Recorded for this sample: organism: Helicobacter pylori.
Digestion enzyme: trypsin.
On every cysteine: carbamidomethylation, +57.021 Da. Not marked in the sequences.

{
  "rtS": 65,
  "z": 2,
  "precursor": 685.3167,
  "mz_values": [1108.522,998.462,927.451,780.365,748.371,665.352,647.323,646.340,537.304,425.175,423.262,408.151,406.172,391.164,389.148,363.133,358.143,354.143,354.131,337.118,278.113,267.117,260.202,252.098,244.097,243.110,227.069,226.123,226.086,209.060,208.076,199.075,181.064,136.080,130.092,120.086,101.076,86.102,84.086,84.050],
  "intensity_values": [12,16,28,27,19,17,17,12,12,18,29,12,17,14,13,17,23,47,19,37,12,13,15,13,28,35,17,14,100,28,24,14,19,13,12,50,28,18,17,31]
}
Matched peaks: y2 (260.202) | y3 (423.262) | y4 (537.304) | y5 (665.352) | y6 (780.365) | y7 (927.451) | y8 (998.462) | b2 (244.097) | y9-H2O (1108.522) | b2-H2O (226.086) | b2-NH3 (227.069) | b3-H2O (354.143) | b4-H2O (425.175) | internal NQ (243.110) | internal NY (278.113) | internal FDQ (391.164) | internal QNY (406.172)
Sequences that fit: {"ENQAFDQNYLK": "99%"}
Mods: none
Elemental formula: C60H88N16O21
Share of listed intensity explained: 49%
Bond coverage: 8 of 10
Organism: Helicobacter pylori
Observed mass: 1368.619 Da